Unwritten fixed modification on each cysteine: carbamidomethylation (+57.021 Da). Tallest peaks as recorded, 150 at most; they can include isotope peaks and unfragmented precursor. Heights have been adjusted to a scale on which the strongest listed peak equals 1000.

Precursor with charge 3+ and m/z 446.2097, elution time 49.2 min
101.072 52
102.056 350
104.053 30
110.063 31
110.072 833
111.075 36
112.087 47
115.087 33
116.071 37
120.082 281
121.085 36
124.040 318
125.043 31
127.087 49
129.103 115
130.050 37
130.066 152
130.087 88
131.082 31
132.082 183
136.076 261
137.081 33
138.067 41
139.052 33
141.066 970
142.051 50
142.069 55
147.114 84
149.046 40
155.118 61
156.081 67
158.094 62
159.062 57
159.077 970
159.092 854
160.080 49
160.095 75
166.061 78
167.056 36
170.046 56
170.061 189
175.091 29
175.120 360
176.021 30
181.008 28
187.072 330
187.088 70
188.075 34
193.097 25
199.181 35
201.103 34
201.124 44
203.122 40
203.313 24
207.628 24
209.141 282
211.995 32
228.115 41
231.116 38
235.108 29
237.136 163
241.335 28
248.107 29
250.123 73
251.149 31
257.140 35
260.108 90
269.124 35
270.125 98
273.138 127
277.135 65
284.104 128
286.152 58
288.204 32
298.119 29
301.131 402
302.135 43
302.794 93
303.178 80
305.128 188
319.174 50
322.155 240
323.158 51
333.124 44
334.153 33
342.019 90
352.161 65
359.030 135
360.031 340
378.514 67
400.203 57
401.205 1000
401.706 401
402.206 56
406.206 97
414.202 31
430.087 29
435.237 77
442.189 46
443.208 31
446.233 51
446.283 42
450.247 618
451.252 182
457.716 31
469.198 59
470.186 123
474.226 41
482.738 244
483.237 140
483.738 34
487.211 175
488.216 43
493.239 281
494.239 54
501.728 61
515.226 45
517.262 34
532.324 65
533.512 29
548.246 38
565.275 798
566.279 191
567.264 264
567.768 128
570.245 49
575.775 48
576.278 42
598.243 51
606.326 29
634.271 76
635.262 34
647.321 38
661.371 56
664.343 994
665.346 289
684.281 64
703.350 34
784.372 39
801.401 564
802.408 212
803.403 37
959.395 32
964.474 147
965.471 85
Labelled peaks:
| m/z | ion |
|---|---|
| 175.120 | y1 +R |
| 303.178 | y2 +Q |
| 450.247 | y3 +F |
| 565.275 | y4 +D |
| 664.343 | y5 +V |
| 801.401 | y6 +H |
| 401.205 | y6 2+ |
| 964.474 | y7 +Y |
| 482.738 | y7 2+ |
| 575.775 | y8 2+ +W |
| 187.072 | b2 +GE |
| 158.094 | y1-NH3 |
| 286.152 | y2-NH3 |
| 548.246 | y4-NH3 |
| 647.321 | y5-NH3 |
| 784.372 | y6-NH3 |
| 474.226 | y7-NH3 2+ |
| 567.264 | y8-NH3 2+ |
| 159.077 | a2 |
| 209.141 | int HV-CO |
| 237.136 | int HV |
| 273.138 | int YH-CO |
| 301.131 | int YH |
| 352.161 | int HVD |
| 487.211 | int WYH |
| 515.226 | int YHVD |
| 101.072 | immonium Q |
| 102.056 | immonium E |
| 110.072 | immonium H |
| 112.087 | immonium R-NH3 |
| 120.082 | immonium F |
| 136.076 | immonium Y |
| 159.092 | immonium W |
| 111.075 | immonium H M+1 |
| 121.085 | immonium F M+1 |
| 137.081 | immonium Y M+1 |
| 160.080 | a2 M+1 |
| 160.095 | immonium W M+1 |
| 188.075 | b2 M+1 |
| 302.135 | int YH M+1 |
| 401.706 | y6 2+ M+1 |
| 402.206 | y6 2+ M+2 |
| 451.252 | y3 M+1 |
| 483.237 | y7 2+ M+1 |
| 483.738 | y7 2+ M+2 |
| 488.216 | int WYH M+1 |
| 566.279 | y4 M+1 |
| 567.768 | y8-NH3 2+ M+1 |
| 576.278 | y8 2+ M+1 |
| 665.346 | y5 M+1 |
| 802.408 | y6 M+1 |
| 965.471 | y7 M+1 |
Proposed sequence: GEWYHVDFQR (0.99)
Modifications: none; Elemental formula: C62H81N17O17; Backbone bonds with an ion: 8 of 9; Specificity: one end was not made by the enzyme; Order not fixed by the main ion series: G1-E2

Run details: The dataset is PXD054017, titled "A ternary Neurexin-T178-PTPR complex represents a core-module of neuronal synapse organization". Species in the dataset: Mus musculus and Rattus norvegicus. Proteins were proteolysed with trypsin. For these spectra the fragmentation method was HCD.